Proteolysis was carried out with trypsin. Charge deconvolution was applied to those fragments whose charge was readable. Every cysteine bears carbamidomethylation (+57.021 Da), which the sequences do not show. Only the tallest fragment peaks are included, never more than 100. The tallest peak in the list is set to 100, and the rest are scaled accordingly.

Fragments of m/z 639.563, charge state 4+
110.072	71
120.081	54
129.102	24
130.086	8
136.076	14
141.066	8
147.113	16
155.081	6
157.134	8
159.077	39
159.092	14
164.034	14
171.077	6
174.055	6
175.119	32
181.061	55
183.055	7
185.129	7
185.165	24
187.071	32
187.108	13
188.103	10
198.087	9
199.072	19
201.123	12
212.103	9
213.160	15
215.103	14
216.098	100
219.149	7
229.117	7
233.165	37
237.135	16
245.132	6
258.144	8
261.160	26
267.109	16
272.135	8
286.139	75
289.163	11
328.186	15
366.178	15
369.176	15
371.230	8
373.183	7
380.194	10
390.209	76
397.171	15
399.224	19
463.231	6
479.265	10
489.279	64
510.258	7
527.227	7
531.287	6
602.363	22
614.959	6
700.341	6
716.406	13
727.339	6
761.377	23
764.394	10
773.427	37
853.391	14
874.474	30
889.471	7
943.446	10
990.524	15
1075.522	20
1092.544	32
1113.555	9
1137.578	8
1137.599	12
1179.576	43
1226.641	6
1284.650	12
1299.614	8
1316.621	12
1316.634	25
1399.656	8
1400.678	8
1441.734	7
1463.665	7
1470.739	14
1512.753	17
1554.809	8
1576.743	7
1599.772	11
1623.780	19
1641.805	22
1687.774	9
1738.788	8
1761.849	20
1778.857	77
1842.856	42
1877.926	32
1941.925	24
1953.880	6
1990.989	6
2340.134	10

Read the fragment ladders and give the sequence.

In neutral form, the 4+ precursor at m/z 639.563 has a mass of 2554.223 Da.

Start at 19.018 (water plus a proton) and follow the y series from the C-terminus:
y1 175.119: +156.101 = R
y2 289.163: +114.044 = N
y3 390.209: +101.046 = T
y4 489.279: +99.070 = V
y5 602.363: +113.084 = L/I
y6 716.406: +114.043 = N
y7 773.427: +57.021 = G
y8 874.474: +101.047 = T
y ion 1092.544: +218.070 = a gap, perhaps A + M(+15.99), or M + S
y ion 1179.576: +87.032 = S
y ion 1316.634: +137.058 = H
y ion 1463.665: +147.031 = M(+15.99)
y ion 1576.743: +113.078 = L/I
y ion 1842.856: +266.113 = a gap, perhaps E + H
y ion 1941.925: +99.069 = V
y ion 2340.134: +398.209 = an unresolved gap
From the last y ion to the whole peptide (MH+): 215.10 = a gap, perhaps N + T, or Q + S

b series, N-terminal residue first, counted from a proton (1.007):
b2 216.098: +215.091 = a gap, perhaps N + T, or Q + S
b ion 1953.880: +1737.782 = an unresolved gap

From these steps alone: [215.091][398.209]V[266.113]LM[Oxidation]HS[218.070]TGNLVTNR. Any L could be I.

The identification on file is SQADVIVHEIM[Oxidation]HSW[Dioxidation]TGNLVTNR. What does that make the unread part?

- SQ: calculated 215.091, observed 215.091
- ADVI: calculated 398.217, observed 398.209
- HE: calculated 266.102, observed 266.113
- W[Dioxidation]: calculated 218.069, observed 218.070
The peptide's calculated mass is 2554.223 Da.

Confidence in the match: 90%
Explained peaks:
175.119	y1
289.163	y2
390.209	y3
489.279	y4
602.363	y5
716.406	y6
773.427	y7
874.474	y8
1092.544	y9
1179.576	y10
1316.634	y11
1463.665	y12
1576.743	y13
1842.856	y15
614.959	y15+++
1941.925	y16
2340.134	y20
216.098	b2
1953.880	b17
272.135	y2-NH3
373.183	y3-NH3
1299.614	y11-NH3
1512.753	y13-CH4SO
1641.805	y14-CH4SO
1687.774	y14-H2O
1778.857	y15-CH4SO
1877.926	y16-CH4SO
198.087	b2-H2O
199.072	b2-NH3
188.103	a2
141.066	TG-H2O internal
159.077	TG internal
185.165	VI-CO internal
187.071	AD internal
187.108	DV-CO internal
201.123	VT internal
213.160	VI internal
215.103	DV internal
237.135	VH internal
267.109	HE internal
286.139	ADV internal
328.186	DVI internal
366.178	VHE internal
380.194	HEI internal
399.224	ADVI internal
479.265	IVHE internal
527.227	HEIM[Oxidation] internal
110.072	Imm-H
159.092	Imm-W